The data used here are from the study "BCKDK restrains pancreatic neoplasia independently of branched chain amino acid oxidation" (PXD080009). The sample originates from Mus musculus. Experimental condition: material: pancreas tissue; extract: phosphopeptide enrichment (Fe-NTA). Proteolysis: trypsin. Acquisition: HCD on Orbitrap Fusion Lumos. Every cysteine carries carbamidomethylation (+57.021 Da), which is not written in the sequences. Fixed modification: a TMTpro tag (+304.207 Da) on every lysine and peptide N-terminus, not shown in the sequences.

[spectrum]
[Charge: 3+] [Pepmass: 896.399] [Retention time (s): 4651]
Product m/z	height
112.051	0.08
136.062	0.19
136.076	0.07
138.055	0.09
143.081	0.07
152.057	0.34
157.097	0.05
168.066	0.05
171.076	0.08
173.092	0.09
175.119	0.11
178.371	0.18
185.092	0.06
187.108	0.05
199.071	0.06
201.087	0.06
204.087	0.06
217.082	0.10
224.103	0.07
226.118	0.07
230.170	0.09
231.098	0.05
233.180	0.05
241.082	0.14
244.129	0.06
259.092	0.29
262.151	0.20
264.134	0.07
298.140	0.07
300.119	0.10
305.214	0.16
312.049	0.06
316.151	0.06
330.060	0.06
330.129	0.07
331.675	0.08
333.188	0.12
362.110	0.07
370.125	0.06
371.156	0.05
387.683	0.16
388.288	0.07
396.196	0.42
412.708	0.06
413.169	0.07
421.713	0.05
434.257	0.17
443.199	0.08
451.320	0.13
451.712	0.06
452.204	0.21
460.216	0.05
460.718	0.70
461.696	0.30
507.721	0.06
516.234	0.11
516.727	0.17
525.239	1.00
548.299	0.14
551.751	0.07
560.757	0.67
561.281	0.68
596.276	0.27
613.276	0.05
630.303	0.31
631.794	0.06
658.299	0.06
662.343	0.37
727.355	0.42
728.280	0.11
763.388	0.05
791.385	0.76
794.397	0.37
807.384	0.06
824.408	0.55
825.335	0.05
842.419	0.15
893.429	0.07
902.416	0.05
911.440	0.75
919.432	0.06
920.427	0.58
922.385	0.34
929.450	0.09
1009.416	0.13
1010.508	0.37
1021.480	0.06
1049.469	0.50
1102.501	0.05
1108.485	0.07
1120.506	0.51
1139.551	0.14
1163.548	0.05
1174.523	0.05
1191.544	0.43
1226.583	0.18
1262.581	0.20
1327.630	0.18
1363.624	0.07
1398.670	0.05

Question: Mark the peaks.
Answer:
ion	m/z
int(AA)	143.081
int(SP-CO)	157.097
int(AT)	173.092
y1+	175.119
int(SP)	185.092
int(VS)	187.108
int(SE-H2O)	199.071
int(EA)	201.087
int(SE)	217.082
y4-NH3++	224.103
int(AAT-H2O)	226.118
int(EE-CO)	231.098
int(EE-H2O)	241.082
int(AAT)	244.129
int(EE)	259.092
y2+	262.151
int(SEV-H2O)	298.140
tag ion	305.214
int(SEV)	316.151
int(EEA)	330.129
y3+	333.188
int(PPS(+79.97))	362.110
y8-H3PO4++	412.708
y7++	413.169
b1+	434.257
y8++	461.696
b2+	548.299
y5+	561.281
y6-H3PO4+	630.303
b3+	662.343
y7-H3PO4+	727.355
y6+	728.280
a4+	763.388
b4+	791.385
y8-H3PO4+	824.408
y7+	825.335
b5-H2O+	902.416
y9-H3PO4+	911.440
b5+	920.427
y8+	922.385
y9+	1009.416
y10-H3PO4+	1010.508
a6+	1021.480
b6+	1049.469
b7-H2O+	1102.501
y10+	1108.485
b7+	1120.506
y11-H3PO4+	1139.551
a8+	1163.548
b8-NH3+	1174.523
b8+	1191.544
y12-H3PO4+	1226.583
b9+	1262.581
y13-H3PO4+	1327.630
b10+	1363.624
y14-H3PO4+	1398.670

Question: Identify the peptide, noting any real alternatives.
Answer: ENNEEEAAATSEVSPPS(+79.97)PMASR [confident, 99%]

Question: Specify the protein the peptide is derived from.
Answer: Gag protein (Q6YIY0), residues 174 to 195.